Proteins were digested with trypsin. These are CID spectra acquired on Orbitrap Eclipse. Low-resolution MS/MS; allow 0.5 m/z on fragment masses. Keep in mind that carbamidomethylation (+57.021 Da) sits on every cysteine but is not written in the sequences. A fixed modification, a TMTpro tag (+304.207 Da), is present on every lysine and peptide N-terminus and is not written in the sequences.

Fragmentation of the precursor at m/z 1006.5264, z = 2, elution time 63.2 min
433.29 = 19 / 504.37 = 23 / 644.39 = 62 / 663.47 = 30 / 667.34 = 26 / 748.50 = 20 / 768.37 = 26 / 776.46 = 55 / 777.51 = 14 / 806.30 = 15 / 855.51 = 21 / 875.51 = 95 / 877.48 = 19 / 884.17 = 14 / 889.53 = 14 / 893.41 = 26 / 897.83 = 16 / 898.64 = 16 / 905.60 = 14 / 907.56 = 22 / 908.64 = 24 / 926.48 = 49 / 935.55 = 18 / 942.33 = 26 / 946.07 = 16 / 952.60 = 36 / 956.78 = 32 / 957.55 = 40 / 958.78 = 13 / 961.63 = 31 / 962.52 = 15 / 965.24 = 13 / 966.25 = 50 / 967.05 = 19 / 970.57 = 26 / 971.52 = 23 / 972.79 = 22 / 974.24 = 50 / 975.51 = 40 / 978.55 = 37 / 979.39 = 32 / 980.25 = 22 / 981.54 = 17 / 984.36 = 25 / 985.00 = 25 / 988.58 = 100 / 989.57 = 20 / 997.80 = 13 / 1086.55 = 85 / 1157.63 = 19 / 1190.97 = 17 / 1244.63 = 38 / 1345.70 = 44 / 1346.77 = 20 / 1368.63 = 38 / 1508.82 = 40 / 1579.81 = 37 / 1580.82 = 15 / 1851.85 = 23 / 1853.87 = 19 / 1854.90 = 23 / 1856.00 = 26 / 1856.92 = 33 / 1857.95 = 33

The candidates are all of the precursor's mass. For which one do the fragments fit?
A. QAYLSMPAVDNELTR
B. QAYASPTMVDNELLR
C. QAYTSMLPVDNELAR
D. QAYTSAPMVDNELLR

D, sequence QAYTSAPMVDNELLR.

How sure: near certain
Explained peaks: {"y5": 644.39, "y8": 989.57, "y9": 1086.55, "y10": 1157.63, "y11": 1244.63, "y12": 1345.70, "y13": 1508.82, "y14": 1579.81, "b1": 433.29, "b2": 504.37, "b3": 667.34, "b4": 768.37, "b5": 855.51, "b6": 926.48, "b10": 1368.63, "parent-H2O++": 997.80, "y12 isotope": 1346.77, "y14 isotope": 1580.82}